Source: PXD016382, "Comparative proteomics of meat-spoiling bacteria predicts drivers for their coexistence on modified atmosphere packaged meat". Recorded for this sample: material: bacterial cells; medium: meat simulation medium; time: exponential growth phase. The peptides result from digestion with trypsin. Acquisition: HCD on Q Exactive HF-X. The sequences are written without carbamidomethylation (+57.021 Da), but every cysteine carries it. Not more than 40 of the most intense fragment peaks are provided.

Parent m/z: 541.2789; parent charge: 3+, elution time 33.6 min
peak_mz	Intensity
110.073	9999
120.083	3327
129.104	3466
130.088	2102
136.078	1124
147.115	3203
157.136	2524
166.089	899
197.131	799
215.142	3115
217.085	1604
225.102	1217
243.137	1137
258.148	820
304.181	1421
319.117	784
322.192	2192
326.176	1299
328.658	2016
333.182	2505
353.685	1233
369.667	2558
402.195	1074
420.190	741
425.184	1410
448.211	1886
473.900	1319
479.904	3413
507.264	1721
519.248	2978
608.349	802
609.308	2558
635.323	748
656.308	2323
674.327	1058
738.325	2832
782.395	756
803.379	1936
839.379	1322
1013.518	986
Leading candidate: AIHSEAPIFHAN(+0.98)GEK
Est. probability: 99%
Elemental formula: C72H108N20O23; Theoretical neutral mass: 1620.7896 Da; Backbone bonds with an ion: 10 of 14; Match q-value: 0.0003; Protein: PTS fructose transporter subunit IIC (CKN69_07615, A0A7Z8CYA2); Measured neutral mass: 1620.815 Da
Fragment ions:
| m/z | ion |
|---|---|
| 110.073 | imm(H) |
| 120.083 | imm(F) |
| 129.104 | y1-H2O |
| 130.088 | y1-NH3 |
| 147.115 | y1 |
| 157.136 | a2 |
| 217.085 | internal-SE |
| 225.102 | internal-HS |
| 258.148 | y2-H2O |
| 304.181 | b3-H2O |
| 322.192 | b3 |
| 328.658 | y6++ |
| 333.182 | y3 |
| 353.685 | b7++ |
| 402.195 | y7++ |
| 425.184 | internal-HSEA |
| 448.211 | y4 |
| 479.904 | y13+++ |
| 507.264 | y9++ |
| 519.248 | y5 |
| 609.308 | b6 |
| 656.308 | y6 |
| 803.379 | y7 |
| 1013.518 | y9 |